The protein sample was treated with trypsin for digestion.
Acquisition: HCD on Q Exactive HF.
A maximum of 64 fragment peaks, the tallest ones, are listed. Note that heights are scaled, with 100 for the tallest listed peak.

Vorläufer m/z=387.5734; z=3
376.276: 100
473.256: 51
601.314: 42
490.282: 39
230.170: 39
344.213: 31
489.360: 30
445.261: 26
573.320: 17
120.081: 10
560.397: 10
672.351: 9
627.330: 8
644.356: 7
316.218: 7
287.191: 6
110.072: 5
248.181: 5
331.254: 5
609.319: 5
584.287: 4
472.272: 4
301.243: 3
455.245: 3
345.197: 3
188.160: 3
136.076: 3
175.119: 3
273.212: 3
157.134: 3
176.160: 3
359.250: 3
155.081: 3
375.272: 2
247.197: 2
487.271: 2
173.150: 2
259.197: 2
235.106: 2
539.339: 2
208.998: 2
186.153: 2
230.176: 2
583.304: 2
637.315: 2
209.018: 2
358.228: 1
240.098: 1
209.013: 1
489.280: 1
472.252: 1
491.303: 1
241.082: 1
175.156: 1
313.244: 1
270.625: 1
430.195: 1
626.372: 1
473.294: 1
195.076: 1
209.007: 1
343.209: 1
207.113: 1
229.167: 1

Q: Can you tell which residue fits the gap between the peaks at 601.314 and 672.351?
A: Between the peaks lies a gap of 71.037, matching alanine (A), for which the residue mass is 71.037.

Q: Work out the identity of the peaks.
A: 376.276 -> y1 +K(tmt); 489.360 -> y2 +I; 560.397 -> y3 +A; 287.191 -> b1 +(tmt)-G; 344.213 -> b2 +G; 473.256 -> b3 +E; 601.314 -> b4 +Q; 672.351 -> b5 +A; 359.250 -> y1-NH3; 455.245 -> b3-H2O; 583.304 -> b4-H2O; 584.287 -> b4-NH3; 259.197 -> a1; 316.218 -> a2; 445.261 -> a3; 573.320 -> a4; 644.356 -> a5; 230.170 -> intact tag

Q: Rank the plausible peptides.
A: (tmt)-GGEQAIK(tmt)
Match confidence: 99%

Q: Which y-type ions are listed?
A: y1, y2 and y3.